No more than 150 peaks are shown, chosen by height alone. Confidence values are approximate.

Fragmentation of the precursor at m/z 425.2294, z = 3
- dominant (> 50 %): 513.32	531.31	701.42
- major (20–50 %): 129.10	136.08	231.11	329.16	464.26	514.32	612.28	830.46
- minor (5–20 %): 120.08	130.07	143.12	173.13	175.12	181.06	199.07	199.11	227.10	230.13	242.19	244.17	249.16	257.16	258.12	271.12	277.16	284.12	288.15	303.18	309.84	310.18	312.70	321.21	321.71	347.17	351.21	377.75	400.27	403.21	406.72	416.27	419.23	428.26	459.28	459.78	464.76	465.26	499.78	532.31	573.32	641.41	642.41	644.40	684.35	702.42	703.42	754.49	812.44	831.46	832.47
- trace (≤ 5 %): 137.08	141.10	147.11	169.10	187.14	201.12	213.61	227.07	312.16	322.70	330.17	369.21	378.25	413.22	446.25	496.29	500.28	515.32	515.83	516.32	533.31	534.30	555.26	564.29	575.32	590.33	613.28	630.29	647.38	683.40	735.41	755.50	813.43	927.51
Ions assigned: y1 = 147.11, y2 = 244.17, y3 = 400.27, y4 = 531.31, y5 = 644.40, y5++ = 322.70, y6 = 701.42, y6++ = 351.21, y7 = 830.46, y8 = 927.51, y8++ = 464.26, y8+++ = 309.84, y9++ = 499.78, y10++ = 573.32, b3 = 347.17, b6 = 630.29, b10++ = 564.29, y1-H2O = 129.10, y7-H2O++ = 406.72, b2-H2O = 258.12, b3-H2O = 329.16, b5-H2O = 555.26, b6-H2O = 612.28, parent-H2O+++ = 419.23, internal AP-CO = 141.10, internal AP = 169.10, internal PE-CO = 199.11, internal PE = 227.10, internal PEG = 284.12, internal MR = 288.15, internal PEGIMR = 684.35, Imm-F = 120.08, y8+++ isotope = 310.18, b3-H2O isotope = 330.17, y8++ isotope = 464.76, y8++ 2nd isotope = 465.26, y9++ isotope = 500.28, y4 isotope = 532.31, y6 isotope = 702.42, y7 isotope = 831.46, y7 2nd isotope = 832.47
Proposed sequence: QFAPEGIMRPK (very strong)
Mods: none
Elemental formula: C57H92N16O15S
Mass error: +1.2 ppm
Bond coverage: 10 of 10
Measured neutral mass: 1272.666 Da
Order not shown by the fragments: none

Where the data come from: The protease used was trypsin. Instrument used: Q Exactive. Fragmentation used: HCD.